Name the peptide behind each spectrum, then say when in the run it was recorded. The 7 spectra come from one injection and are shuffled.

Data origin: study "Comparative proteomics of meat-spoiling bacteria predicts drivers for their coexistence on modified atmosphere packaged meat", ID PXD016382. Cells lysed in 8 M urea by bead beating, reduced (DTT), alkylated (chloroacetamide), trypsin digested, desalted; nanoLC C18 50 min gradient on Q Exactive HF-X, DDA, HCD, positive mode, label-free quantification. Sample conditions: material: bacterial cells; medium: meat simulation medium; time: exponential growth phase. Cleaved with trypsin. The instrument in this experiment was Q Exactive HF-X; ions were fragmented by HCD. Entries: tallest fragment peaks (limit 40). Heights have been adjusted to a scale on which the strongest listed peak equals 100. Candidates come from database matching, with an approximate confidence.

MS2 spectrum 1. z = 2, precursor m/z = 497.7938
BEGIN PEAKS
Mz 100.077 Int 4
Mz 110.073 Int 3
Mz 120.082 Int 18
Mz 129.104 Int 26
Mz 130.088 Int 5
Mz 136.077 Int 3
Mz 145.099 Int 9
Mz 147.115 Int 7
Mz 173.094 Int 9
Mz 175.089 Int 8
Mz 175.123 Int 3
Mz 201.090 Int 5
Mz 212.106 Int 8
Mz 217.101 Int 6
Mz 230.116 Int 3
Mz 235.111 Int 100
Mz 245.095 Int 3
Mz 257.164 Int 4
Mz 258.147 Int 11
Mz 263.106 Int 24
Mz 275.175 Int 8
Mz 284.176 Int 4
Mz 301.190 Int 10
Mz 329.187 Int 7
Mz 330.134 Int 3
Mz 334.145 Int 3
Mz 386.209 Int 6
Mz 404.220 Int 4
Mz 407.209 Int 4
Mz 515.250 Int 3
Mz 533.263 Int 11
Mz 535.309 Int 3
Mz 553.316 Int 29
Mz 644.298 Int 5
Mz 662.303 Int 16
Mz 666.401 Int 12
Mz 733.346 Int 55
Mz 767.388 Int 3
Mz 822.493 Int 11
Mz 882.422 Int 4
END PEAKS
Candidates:
  ATGVIPTAHK - 99%
Matched peaks: 147.115 = y1, 284.176 = y2, 553.316 = y5, 666.401 = y6, 822.493 = y8, 173.094 = b2, 230.116 = b3, 329.187 = b4, 129.104 = y1-H2O, 130.088 = y1-NH3, 535.309 = y5-H2O, 212.106 = b3-H2O, 145.099 = a2, 301.190 = a4, 258.147 = internal-TGV, 407.209 = internal-PTAH, 110.073 = Imm-H
Recorded at 27.8 min

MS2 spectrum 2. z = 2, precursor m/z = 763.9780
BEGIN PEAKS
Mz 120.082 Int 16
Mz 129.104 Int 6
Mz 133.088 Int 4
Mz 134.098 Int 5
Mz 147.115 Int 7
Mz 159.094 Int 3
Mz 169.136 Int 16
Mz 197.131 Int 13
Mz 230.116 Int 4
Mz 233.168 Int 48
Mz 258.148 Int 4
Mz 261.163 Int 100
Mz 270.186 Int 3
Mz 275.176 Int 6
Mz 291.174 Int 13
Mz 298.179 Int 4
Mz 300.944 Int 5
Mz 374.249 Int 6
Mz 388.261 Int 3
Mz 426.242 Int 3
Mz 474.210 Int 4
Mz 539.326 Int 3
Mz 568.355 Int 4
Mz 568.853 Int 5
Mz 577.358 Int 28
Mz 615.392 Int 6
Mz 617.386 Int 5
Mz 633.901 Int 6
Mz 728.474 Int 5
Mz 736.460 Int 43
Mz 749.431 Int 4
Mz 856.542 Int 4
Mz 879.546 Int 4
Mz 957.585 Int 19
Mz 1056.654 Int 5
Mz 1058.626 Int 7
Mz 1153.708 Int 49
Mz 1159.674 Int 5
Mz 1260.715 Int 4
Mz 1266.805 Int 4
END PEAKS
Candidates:
  IFIPVTQLNLIQK - 98%
Matched peaks: 147.115 = y1, 275.176 = y2, 388.261 = y3, 615.392 = y5, 728.474 = y6, 856.542 = y7, 957.585 = y8, 1056.654 = y9, 1153.708 = y10, 577.358 = y10++, 1266.805 = y11, 633.901 = y11++, 261.163 = b2, 374.249 = b3, 129.104 = y1-H2O, 258.148 = y2-NH3, 568.355 = y10-H2O++, 233.168 = a2, 169.136 = internal-PV-CO, 197.131 = internal-PV, 230.116 = internal-TQ, 298.179 = internal-PVT, 426.242 = internal-PVTQ, 539.326 = internal-PVTQL, 120.082 = Imm-F, 568.853 = y10-H2O++ isotope
Recorded at 60.1 min

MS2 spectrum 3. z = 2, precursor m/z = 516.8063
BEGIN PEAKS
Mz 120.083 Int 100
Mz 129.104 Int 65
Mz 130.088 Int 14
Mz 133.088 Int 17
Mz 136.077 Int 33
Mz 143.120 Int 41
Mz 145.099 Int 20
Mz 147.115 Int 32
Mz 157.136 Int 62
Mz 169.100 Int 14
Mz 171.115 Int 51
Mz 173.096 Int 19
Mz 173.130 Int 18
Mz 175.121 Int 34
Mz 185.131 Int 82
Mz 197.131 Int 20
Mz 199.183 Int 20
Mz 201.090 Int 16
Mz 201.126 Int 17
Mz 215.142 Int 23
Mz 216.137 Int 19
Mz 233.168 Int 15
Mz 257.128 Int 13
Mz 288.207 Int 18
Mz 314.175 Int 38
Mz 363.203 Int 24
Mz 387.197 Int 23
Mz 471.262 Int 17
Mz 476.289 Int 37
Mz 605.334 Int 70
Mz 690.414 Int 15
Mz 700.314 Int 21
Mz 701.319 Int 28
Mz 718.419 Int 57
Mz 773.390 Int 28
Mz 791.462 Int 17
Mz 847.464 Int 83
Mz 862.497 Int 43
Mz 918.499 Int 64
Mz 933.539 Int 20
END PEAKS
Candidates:
  VAATLETTVK - 99%
Matched peaks: 147.115 = y1, 690.414 = y6, 791.462 = y7, 862.497 = y8, 933.539 = y9, 171.115 = b2, 129.104 = y1-H2O, 130.088 = y1-NH3, 143.120 = a2
Recorded at 42.0 min

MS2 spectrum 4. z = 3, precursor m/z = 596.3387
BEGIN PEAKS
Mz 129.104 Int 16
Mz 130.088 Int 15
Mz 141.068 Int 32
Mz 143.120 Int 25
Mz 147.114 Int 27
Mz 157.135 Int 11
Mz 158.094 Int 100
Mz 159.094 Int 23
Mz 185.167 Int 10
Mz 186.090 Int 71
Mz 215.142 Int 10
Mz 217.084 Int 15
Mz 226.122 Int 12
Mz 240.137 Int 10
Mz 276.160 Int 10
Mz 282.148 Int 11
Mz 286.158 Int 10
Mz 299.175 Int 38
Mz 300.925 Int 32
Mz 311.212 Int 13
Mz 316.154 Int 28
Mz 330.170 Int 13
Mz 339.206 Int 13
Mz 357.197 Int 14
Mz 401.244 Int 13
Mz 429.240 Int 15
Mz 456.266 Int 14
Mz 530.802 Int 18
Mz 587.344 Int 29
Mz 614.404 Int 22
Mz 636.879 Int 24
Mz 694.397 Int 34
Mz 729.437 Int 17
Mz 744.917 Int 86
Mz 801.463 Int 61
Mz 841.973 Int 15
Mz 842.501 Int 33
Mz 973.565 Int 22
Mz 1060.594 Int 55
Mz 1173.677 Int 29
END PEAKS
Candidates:
  NALTDVLSMIDRPTIK - 99%
Matched peaks: 147.114 = y1, 614.404 = y5, 729.437 = y6, 973.565 = y8, 1060.594 = y9, 530.802 = y9++, 1173.677 = y10, 587.344 = y10++, 636.879 = y11++, 694.397 = y12++, 744.917 = y13++, 801.463 = y14++, 186.090 = b2, 299.175 = b3, 129.104 = y1-H2O, 130.088 = y1-NH3, 282.148 = b3-NH3, 158.094 = a2, 215.142 = internal-LT, 217.084 = internal-TD, 316.154 = internal-TDV, 330.170 = internal-LTD, 429.240 = internal-LTDV
Recorded at 65.0 min

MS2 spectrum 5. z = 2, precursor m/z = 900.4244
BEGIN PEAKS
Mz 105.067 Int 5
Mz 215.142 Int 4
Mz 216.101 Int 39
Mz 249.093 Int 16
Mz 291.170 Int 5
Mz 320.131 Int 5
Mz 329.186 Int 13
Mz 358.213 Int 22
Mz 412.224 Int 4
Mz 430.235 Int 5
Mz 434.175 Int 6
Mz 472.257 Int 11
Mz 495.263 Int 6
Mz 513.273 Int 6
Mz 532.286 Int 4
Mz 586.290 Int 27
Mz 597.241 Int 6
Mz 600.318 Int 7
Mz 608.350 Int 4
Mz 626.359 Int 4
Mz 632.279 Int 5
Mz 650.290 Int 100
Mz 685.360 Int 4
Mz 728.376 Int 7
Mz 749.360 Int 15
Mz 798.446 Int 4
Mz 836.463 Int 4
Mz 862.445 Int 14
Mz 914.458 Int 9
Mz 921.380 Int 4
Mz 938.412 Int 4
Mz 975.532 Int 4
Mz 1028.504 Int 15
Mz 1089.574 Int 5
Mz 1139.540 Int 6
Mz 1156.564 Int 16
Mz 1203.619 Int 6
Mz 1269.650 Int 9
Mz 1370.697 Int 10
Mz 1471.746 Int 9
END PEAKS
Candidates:
  M(ox)TANYNNILVPM(ox)DGSK - 90%
Matched peaks: 291.170 = y3, 650.290 = y6, 749.360 = y7, 862.445 = y8, 975.532 = y9, 1089.574 = y10, 1203.619 = y11, 249.093 = b2, 320.131 = b3, 434.175 = b4, 597.241 = b5, 938.412 = b8, 586.290 = y6-CH4SO, 632.279 = y6-H2O, 685.360 = y7-CH4SO, 798.446 = y8-CH4SO, 921.380 = b8-NH3
Likely co-fragmented peptide: SQLTTLQNWQQNPNK, 2+, precursor 900.47. Ions: 216.101 = b2, 329.186 = b3, 358.213 = y3, 430.235 = b4, 472.257 = y4, 600.318 = y5, 728.376 = y6, 914.458 = y7, 1028.504 = y8, 1156.564 = y9, 1269.650 = y10, 1370.697 = y11, 1471.746 = y12
Recorded at 43.8 min

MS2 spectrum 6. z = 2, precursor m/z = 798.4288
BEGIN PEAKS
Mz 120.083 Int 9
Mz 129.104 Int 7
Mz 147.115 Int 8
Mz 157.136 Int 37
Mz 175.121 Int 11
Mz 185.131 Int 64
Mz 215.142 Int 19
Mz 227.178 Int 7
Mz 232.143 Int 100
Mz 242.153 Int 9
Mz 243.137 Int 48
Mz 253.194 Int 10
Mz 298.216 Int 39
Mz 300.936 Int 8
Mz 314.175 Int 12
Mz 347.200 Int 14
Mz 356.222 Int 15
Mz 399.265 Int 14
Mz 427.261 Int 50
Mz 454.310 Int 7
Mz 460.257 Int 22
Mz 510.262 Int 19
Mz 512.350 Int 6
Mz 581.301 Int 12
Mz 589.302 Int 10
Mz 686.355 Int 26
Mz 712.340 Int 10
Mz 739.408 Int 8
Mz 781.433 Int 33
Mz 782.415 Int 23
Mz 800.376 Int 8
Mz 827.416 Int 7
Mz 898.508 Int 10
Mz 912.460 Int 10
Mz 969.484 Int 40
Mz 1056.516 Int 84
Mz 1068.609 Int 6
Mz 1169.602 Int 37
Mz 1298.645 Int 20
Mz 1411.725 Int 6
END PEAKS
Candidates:
  ALLEISGLSMAYAEK - 99%
Matched peaks: 147.115 = y1, 347.200 = y3, 510.262 = y4, 581.301 = y5, 712.340 = y6, 912.460 = y8, 969.484 = y9, 1056.516 = y10, 1169.602 = y11, 1298.645 = y12, 1411.725 = y13, 185.131 = b2, 298.216 = b3, 427.261 = b4, 129.104 = y1-H2O, 157.136 = a2, 399.265 = a4, 215.142 = internal-LE-CO, 227.178 = internal-LL, 243.137 = internal-LE, 356.222 = internal-LLE
Recorded at 57.9 min

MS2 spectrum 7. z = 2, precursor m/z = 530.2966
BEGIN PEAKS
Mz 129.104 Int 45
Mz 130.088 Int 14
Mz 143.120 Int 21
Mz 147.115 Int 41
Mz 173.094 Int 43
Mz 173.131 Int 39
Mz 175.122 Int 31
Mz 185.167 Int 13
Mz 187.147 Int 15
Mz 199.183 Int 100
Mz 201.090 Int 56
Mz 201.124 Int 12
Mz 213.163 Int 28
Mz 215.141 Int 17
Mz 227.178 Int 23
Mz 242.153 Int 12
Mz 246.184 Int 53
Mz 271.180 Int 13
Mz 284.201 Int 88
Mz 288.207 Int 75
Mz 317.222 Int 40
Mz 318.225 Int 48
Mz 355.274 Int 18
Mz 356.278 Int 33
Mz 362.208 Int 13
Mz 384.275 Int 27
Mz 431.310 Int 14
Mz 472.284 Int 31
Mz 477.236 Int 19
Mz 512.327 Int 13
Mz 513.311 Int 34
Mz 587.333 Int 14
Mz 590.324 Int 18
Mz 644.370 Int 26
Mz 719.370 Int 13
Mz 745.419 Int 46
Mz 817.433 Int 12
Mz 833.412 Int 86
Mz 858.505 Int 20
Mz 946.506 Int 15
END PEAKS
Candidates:
  LINELDSQK - 99%
Matched peaks: 147.115 = y1, 362.208 = y3, 477.236 = y4, 590.324 = y5, 719.370 = y6, 833.412 = y7, 227.178 = b2, 129.104 = y1-H2O, 130.088 = y1-NH3, 199.183 = a2
Recorded at 34.7 min